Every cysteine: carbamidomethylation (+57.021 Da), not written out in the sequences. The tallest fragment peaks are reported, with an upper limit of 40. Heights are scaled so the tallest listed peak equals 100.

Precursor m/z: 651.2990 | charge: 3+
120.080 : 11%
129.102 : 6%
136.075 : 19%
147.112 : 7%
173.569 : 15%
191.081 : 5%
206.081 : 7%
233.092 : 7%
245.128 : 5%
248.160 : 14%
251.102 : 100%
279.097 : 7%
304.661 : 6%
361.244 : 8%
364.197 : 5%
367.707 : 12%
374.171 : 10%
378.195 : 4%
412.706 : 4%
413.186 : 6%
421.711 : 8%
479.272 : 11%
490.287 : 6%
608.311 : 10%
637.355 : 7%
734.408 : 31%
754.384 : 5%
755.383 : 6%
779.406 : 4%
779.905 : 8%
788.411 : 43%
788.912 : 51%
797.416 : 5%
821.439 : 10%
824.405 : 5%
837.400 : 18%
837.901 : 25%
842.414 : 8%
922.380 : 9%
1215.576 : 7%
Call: DYPARAT(ph)EFSPFELTK
Confidence in the match: 70%
Close rivals: DYPARATEFS(ph)PFELTK, 25%
Observed mass: 1950.875 Da
Identified fragments for the leading candidate:
a2: 251.102
y14-H3PO4²⁺ M+1: 788.912
y14-H3PO4²⁺: 788.411
y6: 734.408
y14²⁺ M+1: 837.901
Y immonium: 136.075
y14²⁺: 837.400
y2: 248.160
y6²⁺: 367.707
F immonium: 120.080
y7: 821.439
internal-PFE: 374.171
y3: 361.244
y1: 147.112
y5: 637.355
b2: 279.097
y1-H2O: 129.102
y4: 490.287
internal-PF: 245.128

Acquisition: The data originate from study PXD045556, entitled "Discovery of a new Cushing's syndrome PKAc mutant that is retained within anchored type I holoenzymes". The study covers Escherichia coli and Homo sapiens. Experimental condition: material: purified recombinant PKA catalytic subunit; genotype: PKAc W196G; method: nano-LC C18, Orbitrap Fusion, HCD DDA.